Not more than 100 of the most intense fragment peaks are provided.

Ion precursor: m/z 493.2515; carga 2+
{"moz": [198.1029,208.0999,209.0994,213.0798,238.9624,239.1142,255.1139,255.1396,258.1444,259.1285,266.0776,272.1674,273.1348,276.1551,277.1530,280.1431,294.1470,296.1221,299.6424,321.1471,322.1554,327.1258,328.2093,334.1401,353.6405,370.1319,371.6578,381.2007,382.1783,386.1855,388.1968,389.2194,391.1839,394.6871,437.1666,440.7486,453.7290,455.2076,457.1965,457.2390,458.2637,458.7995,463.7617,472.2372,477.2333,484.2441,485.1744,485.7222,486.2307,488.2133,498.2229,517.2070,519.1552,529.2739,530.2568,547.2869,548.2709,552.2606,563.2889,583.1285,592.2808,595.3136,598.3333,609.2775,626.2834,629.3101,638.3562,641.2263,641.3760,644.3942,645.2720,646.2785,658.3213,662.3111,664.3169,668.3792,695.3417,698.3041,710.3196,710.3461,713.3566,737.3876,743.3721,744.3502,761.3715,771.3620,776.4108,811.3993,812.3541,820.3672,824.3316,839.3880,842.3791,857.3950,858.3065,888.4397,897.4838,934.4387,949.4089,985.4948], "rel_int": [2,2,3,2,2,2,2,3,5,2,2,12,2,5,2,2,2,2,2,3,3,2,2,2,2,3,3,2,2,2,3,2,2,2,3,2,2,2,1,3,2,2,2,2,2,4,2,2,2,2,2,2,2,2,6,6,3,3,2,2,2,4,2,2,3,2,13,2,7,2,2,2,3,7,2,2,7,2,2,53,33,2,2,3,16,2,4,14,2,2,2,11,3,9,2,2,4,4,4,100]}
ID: [-18.0106]-EIVDRDEK [more likely than not]
Fragment matches: {"276.1551": "y2", "391.1839": "y3", "547.2869": "y4", "662.3111": "y5", "761.3715": "y6", "595.3136": "b5", "710.3461": "b6", "839.3880": "b7", "258.1444": "y2-18", "259.1285": "y2-17", "529.2739": "y4-18", "530.2568": "y4-17", "645.2720": "y5-17", "743.3721": "y6-18", "744.3502": "y6-17", "811.3993": "a7", "484.2441": "precursor-18^2+", "985.4948": "precursor", "486.2307": "int(VDRD)"}

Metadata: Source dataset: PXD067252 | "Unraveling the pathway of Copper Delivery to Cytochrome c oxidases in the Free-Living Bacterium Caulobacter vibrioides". The sample was obtained from Caulobacter vibrioides NA1000. Digestion enzyme: trypsin. The data come from timsTOF Pro.